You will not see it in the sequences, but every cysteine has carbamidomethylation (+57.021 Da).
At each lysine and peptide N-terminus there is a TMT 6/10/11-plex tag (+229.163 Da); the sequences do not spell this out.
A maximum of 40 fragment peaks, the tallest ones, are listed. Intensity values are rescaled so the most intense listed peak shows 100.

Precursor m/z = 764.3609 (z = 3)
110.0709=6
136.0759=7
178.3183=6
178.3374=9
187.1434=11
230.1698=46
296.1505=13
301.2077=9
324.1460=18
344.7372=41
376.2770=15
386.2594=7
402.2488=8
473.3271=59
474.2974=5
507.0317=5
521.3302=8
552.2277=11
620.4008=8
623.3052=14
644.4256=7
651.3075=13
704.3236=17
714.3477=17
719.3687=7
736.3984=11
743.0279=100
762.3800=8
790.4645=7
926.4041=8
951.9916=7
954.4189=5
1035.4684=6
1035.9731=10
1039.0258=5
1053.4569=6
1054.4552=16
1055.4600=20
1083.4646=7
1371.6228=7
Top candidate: ACGADSYEM[+15.9949]EEDGVRK
Match confidence: 90%
Mods: oxidation on M9
Chemical formula: C88[13C]8H153N23[15N]2O35S2
Calculated mass: 2290.0611 Da
Share of listed intensity explained: 46%
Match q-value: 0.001
From protein: Epidermal growth factor receptor (EGFR, P00533)
Position in protein: 310-325
Neutral mass: 2290.061 Da
Stretches of unproven order: C2-D5, S6-Y7, M9-E11, G13-R15
What each peak is: imm(Y) 136.0759, intact tag 230.1698, b(1) 301.2077, y(4)^2 344.7372, y(1) 376.2770, y(5)^2 402.2488, b(5) 704.3236, p-CH4SO^3 743.0279, b(7) 954.4189, a(8) 1055.4600, b(8) 1083.4646

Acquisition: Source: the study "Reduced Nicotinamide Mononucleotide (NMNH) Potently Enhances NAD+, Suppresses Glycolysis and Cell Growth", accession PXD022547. The sample was taken from Homo sapiens. Enzyme: trypsin. Which instrument and fragmentation? Orbitrap Fusion Lumos and HCD.